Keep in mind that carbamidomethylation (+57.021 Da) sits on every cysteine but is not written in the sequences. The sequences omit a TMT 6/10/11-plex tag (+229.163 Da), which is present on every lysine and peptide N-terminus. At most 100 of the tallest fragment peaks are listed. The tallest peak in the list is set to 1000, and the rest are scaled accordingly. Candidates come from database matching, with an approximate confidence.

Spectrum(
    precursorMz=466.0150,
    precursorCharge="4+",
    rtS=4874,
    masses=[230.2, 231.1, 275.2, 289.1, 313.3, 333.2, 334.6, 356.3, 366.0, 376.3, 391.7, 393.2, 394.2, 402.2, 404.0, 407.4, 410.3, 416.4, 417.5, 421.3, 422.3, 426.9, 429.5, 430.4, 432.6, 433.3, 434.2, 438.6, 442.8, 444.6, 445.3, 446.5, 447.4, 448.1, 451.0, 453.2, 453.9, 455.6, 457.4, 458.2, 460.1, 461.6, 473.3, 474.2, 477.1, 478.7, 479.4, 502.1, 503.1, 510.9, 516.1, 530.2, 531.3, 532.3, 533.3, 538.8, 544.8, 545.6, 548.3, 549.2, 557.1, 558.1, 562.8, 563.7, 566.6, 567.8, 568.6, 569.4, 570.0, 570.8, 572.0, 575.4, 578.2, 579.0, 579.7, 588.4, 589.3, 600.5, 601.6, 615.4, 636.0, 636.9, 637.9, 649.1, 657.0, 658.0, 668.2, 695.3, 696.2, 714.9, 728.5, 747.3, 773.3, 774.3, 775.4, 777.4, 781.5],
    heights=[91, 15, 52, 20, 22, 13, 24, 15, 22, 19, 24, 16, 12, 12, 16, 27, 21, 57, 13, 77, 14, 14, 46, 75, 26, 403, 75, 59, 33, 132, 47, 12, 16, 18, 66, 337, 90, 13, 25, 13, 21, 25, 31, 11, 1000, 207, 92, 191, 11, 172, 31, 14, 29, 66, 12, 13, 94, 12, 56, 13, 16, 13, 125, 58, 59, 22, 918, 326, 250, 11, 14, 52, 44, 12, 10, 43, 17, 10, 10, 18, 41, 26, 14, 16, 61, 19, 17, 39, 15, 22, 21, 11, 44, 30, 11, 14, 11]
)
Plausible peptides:
  YRYEDKDGK, probability 99%
Formula: C75[13C]12H136N17[15N]3O24; Monoisotopic mass: 1860.0350 Da; Mass error: -2.2 ppm; Intensity explained: 40%; Bond coverage: 5 of 8; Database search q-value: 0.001; Protein: Aflatoxin B1 aldehyde reductase member 2 (Akr7a2, Q8CG45); Taxon: Rattus norvegicus; Neutral mass: 1860.031 Da; Order not fixed by the main ion series: Y1-Y3, G8-K9
Fragment annotation: 433.3 y2; 548.3 y3; 453.2 y4^2; 510.9 y5^2; 575.4 y6^2; 478.7 b5^2; 477.1 b7^3; 444.6 y4-H2O^2; 502.1 y5-H2O^2; 434.2 y2 M+1; 549.2 y3 M+1

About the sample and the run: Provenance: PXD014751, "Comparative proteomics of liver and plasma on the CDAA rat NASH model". Biological source: Rattus norvegicus. enzyme=trypsin. Acquisition details: instrument Orbitrap Fusion Lumos, fragmentation CID. Low-resolution MS/MS; allow 0.5 m/z on fragment masses.